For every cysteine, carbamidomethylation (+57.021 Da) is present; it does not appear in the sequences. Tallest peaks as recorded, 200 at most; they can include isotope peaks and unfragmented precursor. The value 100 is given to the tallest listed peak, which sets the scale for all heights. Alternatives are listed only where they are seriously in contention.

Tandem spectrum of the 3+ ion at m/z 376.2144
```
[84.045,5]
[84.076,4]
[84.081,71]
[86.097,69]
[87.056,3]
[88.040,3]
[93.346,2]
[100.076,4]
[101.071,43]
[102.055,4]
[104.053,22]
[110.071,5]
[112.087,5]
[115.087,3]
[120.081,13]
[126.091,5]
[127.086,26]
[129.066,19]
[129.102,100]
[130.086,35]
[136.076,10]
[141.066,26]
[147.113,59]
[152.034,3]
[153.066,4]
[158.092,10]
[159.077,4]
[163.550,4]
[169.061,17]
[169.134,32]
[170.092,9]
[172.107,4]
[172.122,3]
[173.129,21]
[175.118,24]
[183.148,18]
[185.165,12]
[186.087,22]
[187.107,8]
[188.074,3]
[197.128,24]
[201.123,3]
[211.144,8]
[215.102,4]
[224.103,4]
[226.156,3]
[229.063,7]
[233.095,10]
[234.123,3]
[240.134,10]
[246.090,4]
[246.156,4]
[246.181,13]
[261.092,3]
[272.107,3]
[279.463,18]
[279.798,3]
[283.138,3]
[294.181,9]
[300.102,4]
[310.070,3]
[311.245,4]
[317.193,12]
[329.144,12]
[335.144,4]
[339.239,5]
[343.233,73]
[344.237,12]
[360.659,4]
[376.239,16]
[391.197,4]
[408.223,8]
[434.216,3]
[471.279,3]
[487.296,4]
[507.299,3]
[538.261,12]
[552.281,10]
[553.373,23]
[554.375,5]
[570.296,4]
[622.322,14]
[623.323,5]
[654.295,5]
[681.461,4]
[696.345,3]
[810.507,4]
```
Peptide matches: {"ANMEKPIPVK": "high, 99%"}
Mass error: -0.2 ppm; Cleavages seen: 7 of 9; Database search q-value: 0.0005; Protein match: Ribosomal protein L3 (DPMN_024036, A0A9D4LP06); Species: Dreissena polymorpha; Measured neutral mass: 1125.621 Da; Stretches of unproven order: A1-N2, P6-I7
Assigned peaks:
ion	m/z
y1	147.11
y2	246.18
y3	343.23
y3²⁺	172.12
y5	553.37
y6	681.46
y7	810.51
y8²⁺	471.28
b2	186.09
y1-H2O	129.10
y1-NH3	130.09
b2-NH3	169.06
b3-NH3	300.10
b6-NH3	654.30
a2	158.09
int. KPI	339.24
E-H2O immonium	84.05
K-NH3 immonium	84.08
L/I immonium	86.10
N immonium	87.06
E immonium	102.06
M immonium	104.05
y3+i	344.24
y5+i	554.38

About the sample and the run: The sample under study is from Dreissena polymorpha. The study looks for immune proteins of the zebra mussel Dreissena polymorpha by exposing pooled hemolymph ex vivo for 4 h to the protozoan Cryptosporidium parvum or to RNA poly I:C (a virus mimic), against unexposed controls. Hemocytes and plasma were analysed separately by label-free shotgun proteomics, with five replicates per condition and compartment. The enzyme used for digestion was trypsin. Spectra from Q Exactive HF.